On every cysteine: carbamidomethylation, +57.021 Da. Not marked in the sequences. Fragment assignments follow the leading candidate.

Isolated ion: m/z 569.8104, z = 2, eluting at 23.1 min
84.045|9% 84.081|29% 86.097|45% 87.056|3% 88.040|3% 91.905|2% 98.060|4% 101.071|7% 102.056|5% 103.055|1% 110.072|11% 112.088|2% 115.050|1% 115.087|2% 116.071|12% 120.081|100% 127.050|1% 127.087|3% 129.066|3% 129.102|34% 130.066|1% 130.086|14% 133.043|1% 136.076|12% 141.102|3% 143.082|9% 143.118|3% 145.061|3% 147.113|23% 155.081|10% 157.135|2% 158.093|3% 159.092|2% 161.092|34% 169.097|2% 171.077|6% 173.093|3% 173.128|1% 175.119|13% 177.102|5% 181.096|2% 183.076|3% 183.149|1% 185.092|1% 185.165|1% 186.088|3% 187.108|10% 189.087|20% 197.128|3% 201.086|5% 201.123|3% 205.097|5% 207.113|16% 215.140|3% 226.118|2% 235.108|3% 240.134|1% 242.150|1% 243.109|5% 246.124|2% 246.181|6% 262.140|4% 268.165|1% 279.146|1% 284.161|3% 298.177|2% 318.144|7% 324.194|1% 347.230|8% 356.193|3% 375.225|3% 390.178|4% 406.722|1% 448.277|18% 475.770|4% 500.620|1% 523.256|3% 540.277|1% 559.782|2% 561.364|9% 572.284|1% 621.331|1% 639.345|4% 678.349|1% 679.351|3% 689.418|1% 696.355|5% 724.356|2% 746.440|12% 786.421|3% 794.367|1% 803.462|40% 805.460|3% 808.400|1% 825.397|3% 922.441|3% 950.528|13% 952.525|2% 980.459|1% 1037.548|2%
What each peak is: y1 +K = 147.113 | y2 +V = 246.181 | y3 +T = 347.230 | y4 +T = 448.277 | y5 +I = 561.364 | y6 +Q = 689.418 | y7 +G = 746.440 | y8 +G = 803.462 | y9 +F = 950.528 | y9++ = 475.770 | b2 +TS = 189.087 | y1-H2O = 129.102 | y1-NH3 = 130.086 | b2-H2O = 171.077 | b3-H2O = 318.144 | a2 = 161.092 | int. GG-CO = 87.056 | int. GG = 115.050 | int. GQ-CO = 158.093 | int. TV-CO = 173.128 | int. FG-CO = 177.102 | int. GQ = 186.088 | int. IT-H2O = 197.128 | int. TV = 201.123 | int. FG = 205.097 | int. SF-CO = 207.113 | int. IT = 215.140 | int. SF = 235.108 | int. QI = 242.150 | int. GGQ = 243.109 | int. GGQI = 356.193 | int. FGGQ = 390.178 | immonium Q-NH3 = 84.045 | immonium K-NH3 = 84.081 | immonium L/I = 86.097 | immonium Q = 101.071 | immonium F = 120.081
Peptide call: TSFGGQITTVK
Conf.: 0.99
Mods: none; Theoretical neutral mass: 1137.6030 Da; Mass error: +2.9 ppm; Share of listed intensity explained: 71%; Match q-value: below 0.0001; Measured neutral mass: 1137.606 Da; Residues whose order the peaks leave open: T1-S2

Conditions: Peptides were produced with trypsin as the protease. Measured on Q Exactive HF (HCD).